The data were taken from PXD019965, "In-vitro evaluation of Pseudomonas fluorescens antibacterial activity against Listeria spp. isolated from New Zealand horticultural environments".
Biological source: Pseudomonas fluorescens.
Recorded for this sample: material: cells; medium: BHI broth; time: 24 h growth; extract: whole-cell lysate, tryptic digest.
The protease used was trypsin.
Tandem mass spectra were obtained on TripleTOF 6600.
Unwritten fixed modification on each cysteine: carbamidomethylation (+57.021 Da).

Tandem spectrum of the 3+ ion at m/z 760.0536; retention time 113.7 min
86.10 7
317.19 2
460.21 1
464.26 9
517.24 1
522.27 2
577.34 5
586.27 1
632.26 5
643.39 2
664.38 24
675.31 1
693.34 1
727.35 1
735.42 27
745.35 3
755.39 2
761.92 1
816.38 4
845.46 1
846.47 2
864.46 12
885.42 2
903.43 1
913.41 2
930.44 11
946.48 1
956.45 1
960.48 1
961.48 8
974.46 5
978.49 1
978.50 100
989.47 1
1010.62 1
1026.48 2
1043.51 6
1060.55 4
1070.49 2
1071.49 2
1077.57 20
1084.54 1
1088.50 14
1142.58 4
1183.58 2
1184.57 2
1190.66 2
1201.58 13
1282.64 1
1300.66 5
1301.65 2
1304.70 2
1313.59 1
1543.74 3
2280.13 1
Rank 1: GTPGFSGADLANLVNEASLFAAR
Estimated probability: 99%
Also possible: -
Mods: none
Calculated mass: 2277.1390 Da
Precursor error: +0.0 ppm
Intensity explained: 83%
Backbone bonds with an ion: 14 of 22
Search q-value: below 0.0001
Residues the ladder does not order: G1-T2, P3-F5, S6-A8, D9-L10, A21-R23
Peak labels:
978.50  y9
735.42  y7
664.38  y6
1077.57  y10
1088.50  b12
1201.58  b13
864.46  y8
464.26  y4
961.48  y9-NH3
86.10  imm. L/I
974.46  b11
577.34  y5
1300.66  b14
1060.55  y21++
1543.74  b16
1190.66  y11
1304.70  y12
885.42  b10-H2O
1071.49  b12-NH3
1184.57  b13-NH3
317.19  y3
1070.49  b12-H2O
1183.58  b13-H2O
903.43  b10
517.24  internal-PGFSGA
956.45  b11-H2O
960.48  y9-H2O
586.27  b7-H2O
675.31  b8
1282.64  b14-H2O
460.21  b5